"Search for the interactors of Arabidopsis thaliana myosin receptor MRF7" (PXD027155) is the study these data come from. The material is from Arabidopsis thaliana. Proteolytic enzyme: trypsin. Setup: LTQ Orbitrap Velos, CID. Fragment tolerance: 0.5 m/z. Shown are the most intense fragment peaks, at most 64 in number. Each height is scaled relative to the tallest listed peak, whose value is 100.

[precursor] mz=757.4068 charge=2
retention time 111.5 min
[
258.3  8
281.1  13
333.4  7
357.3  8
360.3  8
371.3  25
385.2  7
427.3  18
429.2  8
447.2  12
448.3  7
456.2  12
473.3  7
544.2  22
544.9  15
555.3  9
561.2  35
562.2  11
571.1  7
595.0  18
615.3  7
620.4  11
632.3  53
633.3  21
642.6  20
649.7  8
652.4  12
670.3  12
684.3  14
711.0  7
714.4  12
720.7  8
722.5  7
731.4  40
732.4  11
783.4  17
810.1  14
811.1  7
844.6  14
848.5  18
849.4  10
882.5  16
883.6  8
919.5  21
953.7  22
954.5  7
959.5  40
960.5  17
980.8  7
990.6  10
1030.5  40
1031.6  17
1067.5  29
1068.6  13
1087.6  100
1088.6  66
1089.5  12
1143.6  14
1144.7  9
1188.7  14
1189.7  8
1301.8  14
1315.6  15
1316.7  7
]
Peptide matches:
  VVD(+57.02)LADIVANNWK (prob. 75%)
  (+57.02)-VVDLADIVANNWK (prob. 15%)
The fragments leave the site open.
Explained peaks under the best match:
- 632.3: y5
- 1030.5: y9
- 731.4: y6
- 959.5: y8
- 561.2: y4
- 1067.5: b10
- 371.3: b3
- 544.2: y4-NH3
- 953.7: b9
- 633.3: y5 iso1
- 960.5: y8 iso1
- 783.4: b7
- 1031.6: y9 iso1
- 882.5: b8
- 1315.6: y11
- 844.6: y7
- 1143.6: y10
- 1068.6: b10 iso1
- 652.4: b6-H2O
- 447.2: y3
- 670.3: b6
- 714.4: y6-NH3
- 562.2: y4 iso1
- 732.4: y6 iso1
- 555.3: b5
- 1144.7: y10 iso1
- 883.6: b8 iso1
- 429.2: y3-H2O
- 954.5: b9 iso1
- 615.3: y5-NH3
- 333.4: y2
- 1316.7: y11 iso1